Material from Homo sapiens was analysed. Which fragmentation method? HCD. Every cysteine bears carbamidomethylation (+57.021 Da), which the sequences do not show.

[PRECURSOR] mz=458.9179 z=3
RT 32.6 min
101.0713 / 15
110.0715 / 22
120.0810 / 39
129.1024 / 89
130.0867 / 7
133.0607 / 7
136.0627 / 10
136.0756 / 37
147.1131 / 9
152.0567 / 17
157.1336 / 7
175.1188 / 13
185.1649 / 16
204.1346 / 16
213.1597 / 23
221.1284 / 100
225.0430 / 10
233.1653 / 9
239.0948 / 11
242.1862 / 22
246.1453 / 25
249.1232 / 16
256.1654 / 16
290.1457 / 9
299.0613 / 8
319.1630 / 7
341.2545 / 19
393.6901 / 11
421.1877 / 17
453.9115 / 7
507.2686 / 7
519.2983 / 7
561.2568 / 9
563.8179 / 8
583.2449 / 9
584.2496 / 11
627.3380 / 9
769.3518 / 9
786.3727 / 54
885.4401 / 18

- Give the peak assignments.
  a_2 (221.1284), y_1-H2O (129.1024), y_7 (786.3727), immonium F (120.0810), internal IK (242.1862), internal IKV (341.2545), y_8 (885.4401), b_2 (249.1232), y_2 (204.1346), immonium Q (101.0713), y_7(2+) (393.6901), y_7-NH3 (769.3518), y_5 (561.2568), internal PQNQN(deam) (583.2449), y_1 (147.1131), y_10(2+) (563.8179), y_3 (319.1630), y_1-NH3 (130.0867), y_9(2+) (507.2686)

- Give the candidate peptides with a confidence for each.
  TFIKVPQNQN(deam)GK (prob. 95%)

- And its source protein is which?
  Nucleolin (NCL, P19338), residues 510 to 521.